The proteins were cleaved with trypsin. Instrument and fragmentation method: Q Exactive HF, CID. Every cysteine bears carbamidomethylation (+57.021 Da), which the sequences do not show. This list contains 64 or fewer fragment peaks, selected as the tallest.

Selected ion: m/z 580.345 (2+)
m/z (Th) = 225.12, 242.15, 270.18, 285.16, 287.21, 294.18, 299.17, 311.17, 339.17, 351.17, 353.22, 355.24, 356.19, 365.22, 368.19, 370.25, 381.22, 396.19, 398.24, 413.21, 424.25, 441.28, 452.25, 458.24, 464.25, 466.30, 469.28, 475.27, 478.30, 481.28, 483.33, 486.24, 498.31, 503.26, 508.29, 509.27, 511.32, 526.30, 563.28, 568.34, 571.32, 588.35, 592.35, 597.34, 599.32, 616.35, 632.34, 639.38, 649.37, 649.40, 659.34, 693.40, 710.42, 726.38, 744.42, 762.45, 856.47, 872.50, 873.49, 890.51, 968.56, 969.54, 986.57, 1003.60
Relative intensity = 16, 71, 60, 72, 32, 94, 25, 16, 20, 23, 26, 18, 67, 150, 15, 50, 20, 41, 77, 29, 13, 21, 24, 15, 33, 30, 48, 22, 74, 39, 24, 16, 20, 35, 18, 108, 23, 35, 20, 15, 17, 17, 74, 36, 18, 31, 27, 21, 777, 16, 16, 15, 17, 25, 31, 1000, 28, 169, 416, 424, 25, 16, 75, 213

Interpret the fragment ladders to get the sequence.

In neutral form, the 2+ precursor at m/z 580.345 has a mass of 1158.675 Da.

Beginning at water plus a proton (19.018), read the y ions from the C-terminus:
y2 294.18: +275.16 = perhaps F + K (order unknown)
y3 365.22: +71.04 = A
y4 478.30: +113.08 = L/I
y5 592.35: +114.05 = N
y6 649.37: +57.02 = G
y7 762.45: +113.08 = L/I
y8 890.51: +128.06 = Q
y9 1003.60: +113.09 = L/I
Intact peptide (MH+) less the final y ion: 156.08 = perhaps R, or G + V (order unknown)

b-ion series, N-terminus onward, starting at 1.007 (a proton):
b? 270.18: +269.17 = perhaps L/I + R (order unknown)
b? 398.24: +128.06 = Q
b? 511.32: +113.08 = L/I
b? 568.34: +57.02 = G

That gives [156.08]LQLGNLA[275.16]; these steps do not settle the rest. Each L may be isoleucine.

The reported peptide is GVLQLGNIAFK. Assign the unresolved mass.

156.08 Da is GV, whose residues add up to 156.090.
275.16 Da is FK, whose residues add up to 275.163.
Calculated mass 1158.676 Da; observed 1158.675 Da.

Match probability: 99%
Ion assignments: 294.18 y2, 365.22 y3, 478.30 y4, 592.35 y5, 649.37 y6, 762.45 y7, 890.51 y8, 1003.60 y9, 270.18 b3, 398.24 b4, 511.32 b5, 568.34 b6, 632.34 y6-NH3, 873.49 y8-NH3, 986.57 y9-NH3, 381.22 b4-NH3, 370.25 a4, 483.33 a5, 242.15 int LQ, 285.16 int LGN, 299.17 int QLG, 355.24 int LQL, 356.19 int GNIA, 413.21 int QLGN